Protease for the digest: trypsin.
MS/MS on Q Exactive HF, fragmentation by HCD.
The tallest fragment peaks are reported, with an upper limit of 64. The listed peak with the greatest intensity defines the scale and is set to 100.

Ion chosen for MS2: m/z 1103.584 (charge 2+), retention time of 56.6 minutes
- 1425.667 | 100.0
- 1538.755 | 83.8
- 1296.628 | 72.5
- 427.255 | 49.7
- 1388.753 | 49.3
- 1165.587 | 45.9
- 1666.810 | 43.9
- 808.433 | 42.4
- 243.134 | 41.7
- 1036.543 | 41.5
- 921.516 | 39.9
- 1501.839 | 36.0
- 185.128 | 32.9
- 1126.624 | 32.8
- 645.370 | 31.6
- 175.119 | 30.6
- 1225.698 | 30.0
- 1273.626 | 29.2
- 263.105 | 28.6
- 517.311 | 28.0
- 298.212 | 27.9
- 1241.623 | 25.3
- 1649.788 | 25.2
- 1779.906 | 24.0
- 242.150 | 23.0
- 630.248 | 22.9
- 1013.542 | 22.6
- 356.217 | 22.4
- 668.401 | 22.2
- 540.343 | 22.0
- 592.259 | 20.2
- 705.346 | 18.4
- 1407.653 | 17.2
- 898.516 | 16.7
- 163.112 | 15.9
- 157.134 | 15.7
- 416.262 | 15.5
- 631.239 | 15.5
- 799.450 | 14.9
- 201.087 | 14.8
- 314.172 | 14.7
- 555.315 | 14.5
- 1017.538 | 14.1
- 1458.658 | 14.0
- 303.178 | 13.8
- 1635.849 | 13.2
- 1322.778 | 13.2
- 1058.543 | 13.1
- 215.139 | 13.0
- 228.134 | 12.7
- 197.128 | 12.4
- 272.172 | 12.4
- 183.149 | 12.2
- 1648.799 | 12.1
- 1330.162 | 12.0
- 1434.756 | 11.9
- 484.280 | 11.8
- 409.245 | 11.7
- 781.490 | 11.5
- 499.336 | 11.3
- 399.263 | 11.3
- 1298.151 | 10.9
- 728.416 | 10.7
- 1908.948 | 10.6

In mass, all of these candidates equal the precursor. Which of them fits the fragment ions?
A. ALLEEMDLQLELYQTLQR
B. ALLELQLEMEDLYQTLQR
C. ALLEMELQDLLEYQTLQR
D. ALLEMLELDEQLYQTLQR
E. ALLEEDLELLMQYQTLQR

ALLELQLEMEDLYQTLQR, choice B. Matched b and y ions: 12 for A, 21 for B, 11 for C, 12 for D and 11 for E.

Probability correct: 0.90
Ions assigned: [(175.119, "y1 +R"), (303.178, "y2 +Q"), (416.262, "y3 +L"), (517.311, "y4 +T"), (645.370, "y5 +Q"), (808.433, "y6 +Y"), (921.516, "y7 +L"), (1036.543, "y8 +D"), (1165.587, "y9 +E"), (1296.628, "y10 +M"), (1425.667, "y11 +E"), (1538.755, "y12 +L"), (1666.810, "y13 +Q"), (1779.906, "y14 +L"), (1908.948, "y15 +E"), (185.128, "b2 +AL"), (298.212, "b3 +L"), (427.255, "b4 +E"), (540.343, "b5 +L"), (668.401, "b6 +Q"), (781.490, "b7 +L"), (1407.653, "y11-18"), (1648.799, "y13-18"), (1649.788, "y13-17"), (409.245, "b4-18"), (157.134, "a2"), (399.263, "a4"), (197.128, "internal-TL-18"), (215.139, "internal-TL"), (242.150, "internal-LQ"), (243.134, "internal-LE"), (356.217, "internal-LLE"), (484.280, "internal-LELQ")]